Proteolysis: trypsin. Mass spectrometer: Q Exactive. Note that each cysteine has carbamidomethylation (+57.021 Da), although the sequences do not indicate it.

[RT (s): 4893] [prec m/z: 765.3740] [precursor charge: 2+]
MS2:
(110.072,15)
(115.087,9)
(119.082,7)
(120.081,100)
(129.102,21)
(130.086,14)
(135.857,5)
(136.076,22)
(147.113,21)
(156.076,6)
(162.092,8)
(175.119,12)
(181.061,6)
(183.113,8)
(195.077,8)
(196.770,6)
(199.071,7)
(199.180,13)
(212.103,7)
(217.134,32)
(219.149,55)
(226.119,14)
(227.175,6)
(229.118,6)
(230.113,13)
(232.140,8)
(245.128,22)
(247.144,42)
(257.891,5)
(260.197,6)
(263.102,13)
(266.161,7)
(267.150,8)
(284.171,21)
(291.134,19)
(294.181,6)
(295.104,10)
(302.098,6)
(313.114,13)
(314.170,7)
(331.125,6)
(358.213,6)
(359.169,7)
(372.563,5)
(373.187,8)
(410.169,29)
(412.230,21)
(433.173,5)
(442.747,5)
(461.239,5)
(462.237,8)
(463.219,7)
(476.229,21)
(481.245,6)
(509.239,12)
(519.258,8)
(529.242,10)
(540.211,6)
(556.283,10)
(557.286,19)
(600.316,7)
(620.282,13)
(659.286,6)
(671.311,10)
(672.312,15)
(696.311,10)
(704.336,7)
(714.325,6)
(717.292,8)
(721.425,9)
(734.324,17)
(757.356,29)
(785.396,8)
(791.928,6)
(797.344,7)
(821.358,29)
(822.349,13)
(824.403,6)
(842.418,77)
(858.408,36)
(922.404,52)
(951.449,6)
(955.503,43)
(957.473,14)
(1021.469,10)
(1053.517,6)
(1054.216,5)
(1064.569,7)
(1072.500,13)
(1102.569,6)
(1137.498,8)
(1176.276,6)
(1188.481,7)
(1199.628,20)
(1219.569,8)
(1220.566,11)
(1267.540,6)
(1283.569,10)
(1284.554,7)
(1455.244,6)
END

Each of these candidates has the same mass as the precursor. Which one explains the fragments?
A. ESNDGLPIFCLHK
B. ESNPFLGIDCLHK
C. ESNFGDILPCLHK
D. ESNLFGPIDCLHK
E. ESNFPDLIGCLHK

ESNPFLGIDCLHK, candidate B.

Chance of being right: 99%
Fragment assignments: imm. H (110.072); imm. F (120.081); y1-H2O (129.102); y1-NH3 (130.086); y1 (147.113); b2-H2O (199.071); y2-H2O (266.161); y2 (284.171); b3-H2O (313.114); b3 (331.125); int. PFL (358.213); int. NPF (359.169); b4-H2O (410.169); y4 (557.286); y10(2+) (600.316); y5 (672.312); y6 (785.396); y7-H2O (824.403); y7 (842.418); y8 (955.503); y9 (1102.569); y10 (1199.628)